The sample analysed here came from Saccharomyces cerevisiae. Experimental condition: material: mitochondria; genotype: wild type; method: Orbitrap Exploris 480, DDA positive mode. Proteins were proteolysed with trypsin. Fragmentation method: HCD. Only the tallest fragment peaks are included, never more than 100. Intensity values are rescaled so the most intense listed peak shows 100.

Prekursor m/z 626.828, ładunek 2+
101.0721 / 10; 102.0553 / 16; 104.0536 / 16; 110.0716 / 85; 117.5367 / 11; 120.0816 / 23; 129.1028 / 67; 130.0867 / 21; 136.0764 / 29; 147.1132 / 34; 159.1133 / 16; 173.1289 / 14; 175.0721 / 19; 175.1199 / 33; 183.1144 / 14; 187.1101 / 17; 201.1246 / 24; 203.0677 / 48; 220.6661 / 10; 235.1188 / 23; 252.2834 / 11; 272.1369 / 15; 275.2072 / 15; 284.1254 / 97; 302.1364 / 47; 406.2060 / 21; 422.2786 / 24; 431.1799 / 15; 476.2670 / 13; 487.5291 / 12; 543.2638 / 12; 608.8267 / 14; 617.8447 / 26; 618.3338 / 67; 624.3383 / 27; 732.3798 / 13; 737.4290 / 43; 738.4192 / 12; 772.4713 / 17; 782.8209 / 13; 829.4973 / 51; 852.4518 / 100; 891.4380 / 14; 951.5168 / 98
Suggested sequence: DSVVDLSDFKK, 99%
Bonds covered: 8 of 10
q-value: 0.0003
Protein: Truncated non-functional calcium-binding mitochondrial carrier SAL1-1 (SAL1, D6W196)
Organism: Saccharomyces cerevisiae
Measured neutral mass: 1251.641 Da
Order not shown by the fragments: D1-S2, S7-D8
Fragment ions: y7+ = 852.4518, y8+ = 951.5168, b3-H2O+ = 284.1254, y1-H2O+ = 129.1028, b2+ = 203.0677, b3+ = 302.1364, y6+ = 737.4290, y1+ = 147.1132, y5+ = 624.3383, y3+ = 422.2786, LS internal = 201.1246, F immonium = 120.0816, y1-NH3+ = 130.0867, a2+ = 175.0721, SV internal = 187.1101, SV-CO internal = 159.1133, y2+ = 275.2072, DLSD internal = 431.1799, LS-CO internal = 173.1289, LS-H2O internal = 183.1144, y8++ = 476.2670